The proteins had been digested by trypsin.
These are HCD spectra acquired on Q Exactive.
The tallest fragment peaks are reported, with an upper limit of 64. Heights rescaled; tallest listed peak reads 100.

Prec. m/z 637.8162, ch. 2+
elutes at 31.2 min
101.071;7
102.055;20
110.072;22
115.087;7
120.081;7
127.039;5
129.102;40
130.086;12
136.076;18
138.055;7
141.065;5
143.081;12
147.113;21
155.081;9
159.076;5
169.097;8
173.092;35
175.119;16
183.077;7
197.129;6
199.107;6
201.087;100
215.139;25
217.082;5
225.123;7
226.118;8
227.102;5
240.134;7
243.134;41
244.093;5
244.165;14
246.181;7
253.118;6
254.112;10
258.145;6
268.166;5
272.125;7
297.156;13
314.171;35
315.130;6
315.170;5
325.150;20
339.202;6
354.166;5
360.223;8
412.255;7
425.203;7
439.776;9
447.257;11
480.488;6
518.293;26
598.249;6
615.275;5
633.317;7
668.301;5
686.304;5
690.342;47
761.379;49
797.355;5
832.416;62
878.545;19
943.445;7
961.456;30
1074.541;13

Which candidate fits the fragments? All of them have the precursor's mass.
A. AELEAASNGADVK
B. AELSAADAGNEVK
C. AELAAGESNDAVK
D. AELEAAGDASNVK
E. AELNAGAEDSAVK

Option D: AELEAAGDASNVK.

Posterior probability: 99%
Assignments: b2 (201.087) | y9 (832.416) | y8 (761.379) | y7 (690.342) | internal-EL (243.134) | y1-H2O (129.102) | b3 (314.171) | a2 (173.092) | y10 (961.456) | y5 (518.293) | internal-EL-CO (215.139) | y1 (147.113) | Imm-E (102.055) | y11 (1074.541) | y1-NH3 (130.086) | internal-AA (143.081) | y4 (447.257) | internal-EAA-H2O (254.112) | y3 (360.223) | internal-EAA (272.125) | b2-H2O (183.077) | internal-AA-CO (115.087) | y2 (246.181) | internal-EL-H2O (225.123) | y10-H2O (943.445) | b4-H2O (425.203) | y6 (633.317) | internal-AAGD (315.130) | internal-AS (159.076) | internal-AS-H2O (141.065) | internal-AGD (244.093)